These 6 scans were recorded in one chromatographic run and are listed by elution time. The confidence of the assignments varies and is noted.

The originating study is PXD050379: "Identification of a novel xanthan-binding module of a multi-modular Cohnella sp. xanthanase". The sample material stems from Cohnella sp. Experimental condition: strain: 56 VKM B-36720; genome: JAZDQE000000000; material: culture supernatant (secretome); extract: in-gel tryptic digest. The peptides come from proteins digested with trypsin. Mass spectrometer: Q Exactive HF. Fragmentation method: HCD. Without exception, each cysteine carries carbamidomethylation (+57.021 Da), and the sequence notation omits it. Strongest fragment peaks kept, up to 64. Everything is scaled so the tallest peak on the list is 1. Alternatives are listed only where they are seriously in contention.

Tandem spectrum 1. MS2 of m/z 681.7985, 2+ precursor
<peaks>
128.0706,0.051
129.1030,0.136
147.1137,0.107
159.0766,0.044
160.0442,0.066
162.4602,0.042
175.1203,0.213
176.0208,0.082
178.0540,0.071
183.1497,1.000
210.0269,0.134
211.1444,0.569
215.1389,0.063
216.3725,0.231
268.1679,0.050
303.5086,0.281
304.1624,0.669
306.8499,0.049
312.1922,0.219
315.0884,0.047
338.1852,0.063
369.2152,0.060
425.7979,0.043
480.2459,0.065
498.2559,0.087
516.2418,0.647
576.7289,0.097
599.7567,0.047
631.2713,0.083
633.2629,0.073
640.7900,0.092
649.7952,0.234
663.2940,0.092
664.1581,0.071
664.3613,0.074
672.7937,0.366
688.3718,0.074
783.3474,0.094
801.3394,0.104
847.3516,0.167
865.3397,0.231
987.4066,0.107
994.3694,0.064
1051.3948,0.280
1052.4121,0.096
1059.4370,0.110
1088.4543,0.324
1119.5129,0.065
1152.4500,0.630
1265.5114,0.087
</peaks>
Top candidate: PLTGESM(ox)DPDER
How sure: very strong
Marked peaks: y1+ 175.1203, y2+ 304.1624, y4+ 516.2418, y5+ 631.2713, y7+ 865.3397, y8+ 994.3694, y9+ 1051.3948, y10+ 1152.4500, y10++ 576.7289, y11+ 1265.5114, y11++ 633.2629, b2+ 211.1444, b3+ 312.1922, b4+ 369.2152, b5+ 498.2559, b8+ 847.3516, b10+ 1059.4370, y7-CH4SO+ 801.3394, y9-CH4SO+ 987.4066, y10-CH4SO+ 1088.4543, b5-H2O+ 480.2459, a2+ 183.1497, prec-CH4SO++ 649.7952, prec-H2O++ 672.7937, internal TG 159.0766, internal LT 215.1389

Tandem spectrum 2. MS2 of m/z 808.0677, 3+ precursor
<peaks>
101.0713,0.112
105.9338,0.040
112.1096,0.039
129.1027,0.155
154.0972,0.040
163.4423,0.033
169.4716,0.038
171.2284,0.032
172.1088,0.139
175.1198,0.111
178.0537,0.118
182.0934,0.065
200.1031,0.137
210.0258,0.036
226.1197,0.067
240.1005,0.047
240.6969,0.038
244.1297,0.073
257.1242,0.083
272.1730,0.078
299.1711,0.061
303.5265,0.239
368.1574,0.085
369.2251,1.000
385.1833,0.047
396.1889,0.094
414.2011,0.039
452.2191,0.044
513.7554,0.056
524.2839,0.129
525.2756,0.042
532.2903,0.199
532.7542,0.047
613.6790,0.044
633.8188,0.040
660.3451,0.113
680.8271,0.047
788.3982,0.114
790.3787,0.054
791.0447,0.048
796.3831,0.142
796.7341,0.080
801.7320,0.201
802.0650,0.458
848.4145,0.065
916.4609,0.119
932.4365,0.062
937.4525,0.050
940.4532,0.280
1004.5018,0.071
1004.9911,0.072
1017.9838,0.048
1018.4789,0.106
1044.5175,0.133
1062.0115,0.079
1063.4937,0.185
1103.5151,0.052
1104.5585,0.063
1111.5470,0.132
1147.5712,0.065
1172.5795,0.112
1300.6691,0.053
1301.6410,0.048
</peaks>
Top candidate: QAVDKPPEQQQQQQQQYPPR at M+1
How sure: strong
Marked peaks: y1+ 175.1198, y2+ 272.1730, y3+ 369.2251, y4+ 532.2903, y5+ 660.3451, y6+ 788.3982, y7+ 916.4609, y8+ 1044.5175, y9+ 1172.5795, y15++ 940.4532, y16++ 1004.5018, y17++ 1062.0115, y18++ 1111.5470, b2+ 200.1031, b3+ 299.1711, b4+ 414.2011, b2-H2O+ 182.0934, b4-H2O+ 396.1889, b5-H2O+ 524.2839, b5-NH3+ 525.2756, b8-NH3+ 848.4145, b12-NH3++ 680.8271, b17-H2O++ 1017.9838, b17-NH3++ 1018.4789, a1+ 101.0713, a2+ 172.1088, prec-H2O+++ 801.7320, prec-NH3+++ 802.0650, internal DK 244.1297, internal QQ 257.1242, internal QQQ 385.1833

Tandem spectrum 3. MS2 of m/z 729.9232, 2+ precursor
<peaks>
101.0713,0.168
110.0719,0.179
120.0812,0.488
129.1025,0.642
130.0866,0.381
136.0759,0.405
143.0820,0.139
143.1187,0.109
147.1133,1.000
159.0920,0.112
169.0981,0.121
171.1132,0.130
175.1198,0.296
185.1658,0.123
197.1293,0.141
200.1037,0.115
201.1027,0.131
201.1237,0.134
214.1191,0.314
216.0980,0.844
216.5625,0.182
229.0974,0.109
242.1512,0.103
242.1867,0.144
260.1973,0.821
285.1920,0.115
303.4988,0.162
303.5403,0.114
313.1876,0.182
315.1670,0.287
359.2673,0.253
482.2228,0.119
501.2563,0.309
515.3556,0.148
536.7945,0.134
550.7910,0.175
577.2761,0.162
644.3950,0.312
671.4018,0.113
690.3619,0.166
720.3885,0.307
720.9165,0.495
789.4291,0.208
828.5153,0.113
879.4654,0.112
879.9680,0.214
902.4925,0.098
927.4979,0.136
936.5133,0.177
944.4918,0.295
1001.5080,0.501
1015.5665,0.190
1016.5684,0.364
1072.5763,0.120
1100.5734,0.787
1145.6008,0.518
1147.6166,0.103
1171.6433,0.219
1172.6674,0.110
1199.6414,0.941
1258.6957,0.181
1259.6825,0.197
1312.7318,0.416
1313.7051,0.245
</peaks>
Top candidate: not identified

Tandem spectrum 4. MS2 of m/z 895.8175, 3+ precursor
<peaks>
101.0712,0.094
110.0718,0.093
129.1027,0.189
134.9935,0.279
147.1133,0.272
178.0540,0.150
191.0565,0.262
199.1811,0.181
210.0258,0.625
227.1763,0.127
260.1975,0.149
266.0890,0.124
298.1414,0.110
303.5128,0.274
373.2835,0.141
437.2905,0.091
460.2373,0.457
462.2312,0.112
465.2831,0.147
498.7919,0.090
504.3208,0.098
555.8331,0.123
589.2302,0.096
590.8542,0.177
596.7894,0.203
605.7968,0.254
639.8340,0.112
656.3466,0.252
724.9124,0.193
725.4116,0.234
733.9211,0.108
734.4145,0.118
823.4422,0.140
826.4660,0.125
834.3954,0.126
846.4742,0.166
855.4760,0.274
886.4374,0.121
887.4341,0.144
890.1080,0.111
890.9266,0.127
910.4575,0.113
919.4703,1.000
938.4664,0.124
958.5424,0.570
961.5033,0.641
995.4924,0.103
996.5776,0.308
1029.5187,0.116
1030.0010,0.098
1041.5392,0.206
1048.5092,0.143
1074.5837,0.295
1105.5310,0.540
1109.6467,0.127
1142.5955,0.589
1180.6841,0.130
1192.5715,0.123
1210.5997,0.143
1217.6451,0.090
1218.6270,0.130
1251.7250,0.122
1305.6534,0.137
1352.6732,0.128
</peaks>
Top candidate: KVEIGEAVGIIAAQSIGEPGTQLTM(ox)R at M+1
How sure: weak
Other possibilities: KVEIGEAVGIIAAQSIGEP(ox)GTQLTMR at M+1 (very weak)
The fragments leave the site open.
Marked peaks for the first candidate: y8+ 919.4703, y8++ 460.2373, y9+ 1048.5092, y10+ 1105.5310, y11+ 1218.6270, y12+ 1305.6534, b8+ 826.4660, b10+ 996.5776, b10++ 498.7919, b11+ 1109.6467, b12+ 1180.6841, b12++ 590.8542, b13+ 1251.7250, b15++ 733.9211, y8-CH4SO+ 855.4760, y10-CH4SO+ 1041.5392, b15-H2O++ 724.9124, b15-NH3++ 725.4116, imm(Q) 101.0712

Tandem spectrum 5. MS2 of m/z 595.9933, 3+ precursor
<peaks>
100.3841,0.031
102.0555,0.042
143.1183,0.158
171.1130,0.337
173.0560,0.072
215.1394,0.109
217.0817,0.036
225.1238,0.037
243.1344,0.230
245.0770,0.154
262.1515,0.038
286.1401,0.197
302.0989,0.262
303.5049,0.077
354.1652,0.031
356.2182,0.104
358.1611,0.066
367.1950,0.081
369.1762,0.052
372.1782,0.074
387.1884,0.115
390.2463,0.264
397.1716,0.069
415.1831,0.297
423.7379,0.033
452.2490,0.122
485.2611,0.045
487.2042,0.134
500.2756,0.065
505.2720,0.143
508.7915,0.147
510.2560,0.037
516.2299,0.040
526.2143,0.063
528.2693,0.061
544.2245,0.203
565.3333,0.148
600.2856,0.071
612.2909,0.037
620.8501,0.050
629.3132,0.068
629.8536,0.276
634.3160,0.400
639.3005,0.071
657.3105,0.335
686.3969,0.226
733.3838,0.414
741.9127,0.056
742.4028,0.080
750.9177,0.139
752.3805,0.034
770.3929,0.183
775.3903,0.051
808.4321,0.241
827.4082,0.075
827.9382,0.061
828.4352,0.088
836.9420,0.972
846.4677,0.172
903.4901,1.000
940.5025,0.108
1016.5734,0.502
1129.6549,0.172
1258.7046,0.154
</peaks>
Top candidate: none found

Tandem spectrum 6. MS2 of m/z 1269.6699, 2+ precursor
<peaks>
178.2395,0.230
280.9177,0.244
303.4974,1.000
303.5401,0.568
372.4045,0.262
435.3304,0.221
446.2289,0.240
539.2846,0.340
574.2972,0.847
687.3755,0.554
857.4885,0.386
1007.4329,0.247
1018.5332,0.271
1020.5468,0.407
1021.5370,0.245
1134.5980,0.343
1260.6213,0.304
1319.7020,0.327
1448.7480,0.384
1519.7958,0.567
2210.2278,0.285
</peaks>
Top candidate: TAVNGLSFEVAQ(deam)GEIYGLLGANGAGK at M+1
How sure: moderate
Other possibilities: TAVNGLSFEVAQGEIYGLLGANGAGK at M+2 (very weak)
The extra dalton could be deamidation or an isotope peak.
Marked peaks for the first candidate: y5+ 446.2289, y7+ 574.2972, y8+ 687.3755, y10+ 857.4885, y11+ 1020.5468, y14+ 1319.7020, y15+ 1448.7480, y16+ 1519.7958, b10+ 1018.5332, b6-NH3+ 539.2846, prec-NH3++ 1260.6213